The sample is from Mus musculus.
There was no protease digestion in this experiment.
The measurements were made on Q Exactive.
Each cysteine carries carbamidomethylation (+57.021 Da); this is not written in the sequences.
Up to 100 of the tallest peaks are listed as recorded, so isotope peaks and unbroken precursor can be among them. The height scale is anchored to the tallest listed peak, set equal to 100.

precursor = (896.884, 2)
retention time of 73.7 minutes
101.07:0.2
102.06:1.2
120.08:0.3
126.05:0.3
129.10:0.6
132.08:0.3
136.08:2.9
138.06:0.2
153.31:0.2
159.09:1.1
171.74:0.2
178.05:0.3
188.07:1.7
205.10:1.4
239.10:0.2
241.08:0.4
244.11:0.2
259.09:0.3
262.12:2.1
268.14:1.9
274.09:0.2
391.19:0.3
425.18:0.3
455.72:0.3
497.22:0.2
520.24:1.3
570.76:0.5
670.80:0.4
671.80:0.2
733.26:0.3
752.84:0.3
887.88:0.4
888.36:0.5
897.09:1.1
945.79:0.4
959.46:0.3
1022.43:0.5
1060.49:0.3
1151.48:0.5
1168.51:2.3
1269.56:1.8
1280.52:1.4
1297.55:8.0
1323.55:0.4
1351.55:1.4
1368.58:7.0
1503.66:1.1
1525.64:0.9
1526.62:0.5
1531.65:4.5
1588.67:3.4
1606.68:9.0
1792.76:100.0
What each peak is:
  101.07 imm(Q)
  102.06 imm(E)
  136.08 imm(Y)
  159.09 imm(W)
  205.10 y1
  244.11 y2-H2O
  262.12 y2
  268.14 b2
  425.18 y3
  455.72 b7 2+
  520.24 b8 2+
  887.88 prec-H2O 2+
  888.36 prec-NH3 2+
  1022.43 b8-NH3
  1151.48 b9-NH3
  1168.51 b9
  1269.56 a10
  1280.52 b10-NH3
  1297.55 b10
  1351.55 b11-NH3
  1368.58 b11
  1503.66 a12
  1525.64 y12
  1531.65 b12
  1588.67 b13
  1792.76 prec
Match: (-17.03)-QRPRMEEEEEAYGW
Match probability: 0.99
Lower-ranked matches: none found
Modifications: cyclisation to pyroglutamate on the N-terminus
Molecular formula: C77H109N21O27S
Monoisotopic mass: 1791.7522 Da
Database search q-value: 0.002
Protein match: Gastrin (Gast, P48757)
Location: 76-89
Order not fixed by the main ion series: Q1-R2, P3-E7